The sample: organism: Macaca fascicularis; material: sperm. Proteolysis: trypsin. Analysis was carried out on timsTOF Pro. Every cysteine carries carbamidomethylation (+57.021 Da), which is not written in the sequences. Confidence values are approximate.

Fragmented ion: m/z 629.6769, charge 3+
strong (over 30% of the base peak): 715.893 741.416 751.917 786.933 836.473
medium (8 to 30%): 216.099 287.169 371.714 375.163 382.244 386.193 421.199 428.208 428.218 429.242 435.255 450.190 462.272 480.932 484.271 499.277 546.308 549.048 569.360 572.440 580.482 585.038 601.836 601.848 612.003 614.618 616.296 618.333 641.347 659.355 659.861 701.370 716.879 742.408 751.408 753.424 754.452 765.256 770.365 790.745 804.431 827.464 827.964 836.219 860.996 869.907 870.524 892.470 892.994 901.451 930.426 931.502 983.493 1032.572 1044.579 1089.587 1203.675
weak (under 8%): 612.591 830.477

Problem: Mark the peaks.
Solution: {"741.416": "y(7)", "435.255": "y(8)++", "1032.572": "y(9)", "1089.587": "y(10)", "601.848": "y(11)++", "659.355": "y(12)++", "715.893": "y(13)++", "751.408": "y(14)++", "786.933": "y(15)++", "836.473": "y(16)++", "216.099": "b(2)", "386.193": "b(4)", "742.408": "y(14)-H2O++", "827.464": "y(16)-H2O++", "827.964": "y(16)-NH3++", "287.169": "a(3)", "382.244": "internal KPGV"}

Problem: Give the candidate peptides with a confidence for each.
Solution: SQVAALDLGYKPGVEAIR
Estimated probability: 99%